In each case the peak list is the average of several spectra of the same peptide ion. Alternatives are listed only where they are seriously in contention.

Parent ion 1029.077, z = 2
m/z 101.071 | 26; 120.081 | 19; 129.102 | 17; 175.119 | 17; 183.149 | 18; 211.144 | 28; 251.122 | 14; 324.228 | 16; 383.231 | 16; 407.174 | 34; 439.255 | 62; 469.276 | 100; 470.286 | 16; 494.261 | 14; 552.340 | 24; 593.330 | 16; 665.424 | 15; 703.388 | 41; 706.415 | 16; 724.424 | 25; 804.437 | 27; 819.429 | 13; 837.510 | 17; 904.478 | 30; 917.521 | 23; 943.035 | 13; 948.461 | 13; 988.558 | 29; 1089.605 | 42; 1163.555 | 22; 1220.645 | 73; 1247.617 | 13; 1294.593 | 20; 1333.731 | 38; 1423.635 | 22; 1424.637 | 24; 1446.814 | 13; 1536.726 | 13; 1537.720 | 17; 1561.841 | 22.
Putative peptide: ATPLLDLIMTALTPHPPQK (confident, 99%)
Calculated mass: 2056.1391 Da
Explained intensity: 72%
Peak assignments:
m/z 101.071 | 26 <imm. Q>; 120.081 | 19 <n/a>; 129.102 | 17 <y1-18>; 175.119 | 17 <n/a>; 183.149 | 18 <PL-28 internal>; 211.144 | 28 <PL internal>; 251.122 | 14 <n/a>; 324.228 | 16 <PLL internal>; 383.231 | 16 <b4>; 407.174 | 34 <n/a>; 439.255 | 62 <PLLD internal>; 469.276 | 100 <y4>; 470.286 | 16 <y4+i>; 494.261 | 14 <n/a>; 552.340 | 24 <PLLDL internal>; 593.330 | 16 <b6-18>; 665.424 | 15 <PLLDLI internal>; 703.388 | 41 <y6>; 706.415 | 16 <b7-18>; 724.424 | 25 <b7>; 804.437 | 27 <y7>; 819.429 | 13 <n/a>; 837.510 | 17 <b8>; 904.478 | 30 <n/a>; 917.521 | 23 <y8>; 943.035 | 13 <y17^2>; 948.461 | 13 <n/a>; 988.558 | 29 <y9>; 1089.605 | 42 <y10>; 1163.555 | 22 <n/a>; 1220.645 | 73 <y11>; 1247.617 | 13 <n/a>; 1294.593 | 20 <n/a>; 1333.731 | 38 <y12>; 1423.635 | 22 <n/a>; 1424.637 | 24 <n/a>; 1446.814 | 13 <y13>; 1536.726 | 13 <n/a>; 1537.720 | 17 <n/a>; 1561.841 | 22 <y14>.

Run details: The sample was taken from Escherichia coli. Fragment ions were generated by HCD.